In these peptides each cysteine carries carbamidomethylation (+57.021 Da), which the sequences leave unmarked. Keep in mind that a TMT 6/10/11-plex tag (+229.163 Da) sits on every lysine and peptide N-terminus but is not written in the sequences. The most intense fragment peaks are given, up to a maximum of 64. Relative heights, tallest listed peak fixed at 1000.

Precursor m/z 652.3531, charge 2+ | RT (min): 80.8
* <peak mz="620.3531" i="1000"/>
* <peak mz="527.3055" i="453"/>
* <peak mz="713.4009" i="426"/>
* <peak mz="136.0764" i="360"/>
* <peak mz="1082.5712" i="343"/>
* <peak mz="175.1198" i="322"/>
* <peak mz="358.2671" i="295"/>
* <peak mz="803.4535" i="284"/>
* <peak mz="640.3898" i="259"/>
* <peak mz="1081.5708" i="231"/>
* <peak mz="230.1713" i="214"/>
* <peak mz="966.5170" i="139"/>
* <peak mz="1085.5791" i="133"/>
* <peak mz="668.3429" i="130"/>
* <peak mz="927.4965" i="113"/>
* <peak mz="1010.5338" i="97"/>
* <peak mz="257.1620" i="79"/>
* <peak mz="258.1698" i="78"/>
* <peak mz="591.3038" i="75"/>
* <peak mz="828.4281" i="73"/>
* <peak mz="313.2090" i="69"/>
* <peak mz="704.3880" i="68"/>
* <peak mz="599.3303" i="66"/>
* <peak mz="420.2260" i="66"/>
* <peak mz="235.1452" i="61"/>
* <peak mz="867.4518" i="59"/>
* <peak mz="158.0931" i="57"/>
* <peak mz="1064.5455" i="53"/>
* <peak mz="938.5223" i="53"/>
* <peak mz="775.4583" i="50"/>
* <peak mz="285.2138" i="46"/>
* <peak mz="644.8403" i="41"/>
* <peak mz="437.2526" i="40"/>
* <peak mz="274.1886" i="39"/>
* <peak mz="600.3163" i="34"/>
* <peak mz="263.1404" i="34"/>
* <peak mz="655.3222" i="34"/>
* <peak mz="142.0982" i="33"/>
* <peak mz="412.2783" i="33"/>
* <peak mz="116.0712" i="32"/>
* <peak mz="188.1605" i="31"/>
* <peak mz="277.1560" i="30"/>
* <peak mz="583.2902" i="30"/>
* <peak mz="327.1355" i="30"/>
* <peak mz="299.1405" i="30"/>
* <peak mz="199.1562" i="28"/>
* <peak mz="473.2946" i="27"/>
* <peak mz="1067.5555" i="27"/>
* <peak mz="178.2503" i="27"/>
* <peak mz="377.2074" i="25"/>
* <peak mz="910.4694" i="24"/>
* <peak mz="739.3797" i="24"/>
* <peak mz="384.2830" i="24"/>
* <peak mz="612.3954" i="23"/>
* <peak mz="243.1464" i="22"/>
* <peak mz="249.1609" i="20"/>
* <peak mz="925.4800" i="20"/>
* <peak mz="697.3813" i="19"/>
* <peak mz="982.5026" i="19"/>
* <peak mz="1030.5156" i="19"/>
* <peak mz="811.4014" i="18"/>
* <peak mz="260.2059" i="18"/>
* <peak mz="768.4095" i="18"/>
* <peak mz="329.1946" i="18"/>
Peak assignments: 136.0764 = imm. Y | 158.0931 = y1-NH3 | 175.1198 = y1 | 230.1713 = cleaved tag | 257.1620 = y2-NH3 | 274.1886 = y2 | 377.2074 = b1 | 412.2783 = b2-CH4SO | 420.2260 = y3-NH3 | 437.2526 = y3 | 527.3055 = b3-CH4SO | 583.2902 = y4-NH3 | 591.3038 = b3 | 600.3163 = y4 | 620.3531 = prec-CH4SO^2+ | 640.3898 = b4-CH4SO | 704.3880 = b4 | 713.4009 = y5 | 803.4535 = b5-CH4SO | 811.4014 = y6-NH3 | 828.4281 = y6 | 867.4518 = b5 | 910.4694 = y7-NH3 | 927.4965 = y7 | 966.5170 = b6-CH4SO | 1030.5156 = b6
Interpretation: M(+15.99)VDIYYVR
Probability: 99%
Also possible: -
Modified residues: oxidation on M1
Molecular formula: C57[13C]4H95N12[15N]O16S
Precursor error: +5.5 ppm
Explained intensity: 65%
Bonds covered: 7 of 7
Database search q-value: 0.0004
Source protein: UTP--glucose-1-phosphate uridylyltransferase (Dhaf_4514, B8FWL7)
Species: Desulfitobacterium hafniense
Order not fixed by the main ion series: none

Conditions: Species sampled: Desulfitobacterium hafniense DCB-2. Sample details: strain: DCB-2; material: cells; extract: OFF-Gel peptide fraction; fraction: 06. Protein digestion was performed with trypsin. Setup: Orbitrap Fusion Lumos, HCD.